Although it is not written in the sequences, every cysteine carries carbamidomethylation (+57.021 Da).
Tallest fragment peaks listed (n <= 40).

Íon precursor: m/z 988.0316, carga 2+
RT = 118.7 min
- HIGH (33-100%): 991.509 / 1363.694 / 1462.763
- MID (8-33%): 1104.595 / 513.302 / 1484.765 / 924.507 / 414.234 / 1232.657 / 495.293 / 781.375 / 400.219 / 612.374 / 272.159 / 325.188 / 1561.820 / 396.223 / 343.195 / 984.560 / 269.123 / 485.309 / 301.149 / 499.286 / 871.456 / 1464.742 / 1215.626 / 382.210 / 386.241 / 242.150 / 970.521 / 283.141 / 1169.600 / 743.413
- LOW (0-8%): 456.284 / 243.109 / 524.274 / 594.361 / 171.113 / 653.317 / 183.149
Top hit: LGATAVVMQLPIGAETEFK, 99%
Modifications: none; Elemental formula: C89H147N21O27S; Calculated mass: 1974.0496 Da; Error: -0.5 ppm; Bonds covered: 12 of 18; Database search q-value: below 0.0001; Measured neutral mass: 1974.049 Da; Order not shown by the fragments: L1-G2, P11-I12, G13-A14, T16-K19
Peak annotations: 524.27 (y4); 653.32 (y5 +E); 781.38 (y7 +GA); 991.51 (y9 +PI); 1104.60 (y10 +L); 1232.66 (y11 +Q); 1363.69 (y12 +M); 1462.76 (y13 +V); 1561.82 (y14 +V); 171.11 (b2 +LG); 242.15 (b3 +A); 343.20 (b4 +T); 414.23 (b5 +A); 513.30 (b6 +V); 612.37 (b7 +V); 743.41 (b8 +M); 984.56 (b10 +QL); 1215.63 (y11-NH3); 325.19 (b4-H2O); 396.22 (b5-H2O); 495.29 (b6-H2O); 594.36 (b7-H2O); 386.24 (a5); 485.31 (a6); 272.16 (TAV internal); 301.15 (GATA internal)

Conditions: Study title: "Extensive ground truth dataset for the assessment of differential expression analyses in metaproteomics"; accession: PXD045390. Proteolysis was carried out with trypsin. Spectra were recorded on Orbitrap Exploris 480 using HCD fragmentation.